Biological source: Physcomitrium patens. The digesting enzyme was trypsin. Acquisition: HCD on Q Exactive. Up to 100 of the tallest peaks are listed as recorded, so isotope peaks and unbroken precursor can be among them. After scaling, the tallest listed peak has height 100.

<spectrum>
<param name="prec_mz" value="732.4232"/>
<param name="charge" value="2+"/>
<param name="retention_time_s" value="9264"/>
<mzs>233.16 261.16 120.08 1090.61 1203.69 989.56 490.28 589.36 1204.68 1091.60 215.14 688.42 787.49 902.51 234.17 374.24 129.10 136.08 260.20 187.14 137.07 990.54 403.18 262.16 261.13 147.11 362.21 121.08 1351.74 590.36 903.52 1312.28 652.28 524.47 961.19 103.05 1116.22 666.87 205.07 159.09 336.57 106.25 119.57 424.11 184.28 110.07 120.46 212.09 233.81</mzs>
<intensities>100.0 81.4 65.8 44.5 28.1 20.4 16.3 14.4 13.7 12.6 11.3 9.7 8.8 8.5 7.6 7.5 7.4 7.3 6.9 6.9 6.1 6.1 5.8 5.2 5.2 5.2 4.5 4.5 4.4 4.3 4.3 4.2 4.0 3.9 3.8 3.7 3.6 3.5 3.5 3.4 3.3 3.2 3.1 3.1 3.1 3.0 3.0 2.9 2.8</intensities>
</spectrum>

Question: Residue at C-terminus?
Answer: Lysine, K.

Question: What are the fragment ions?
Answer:
y1 147.11
y2 260.20
y4 490.28
y5 589.36
y6 688.42
y7 787.49
y8 902.51
y9 989.56
y10 1090.61
y11 1203.69
b2 261.16
b3 374.24
y1-H2O 129.10
y12-H2O++ 666.87
a2 233.16
int. LT-CO 187.14
int. LT 215.14
int. FLT 362.21
int. TSDV 403.18
imm(F) 120.08
a2 isotope 234.17
b2 isotope 262.16
y5 isotope 590.36
y8 isotope 903.52

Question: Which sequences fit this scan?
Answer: IFLTSDVVVTEIK
Probability correct: 0.99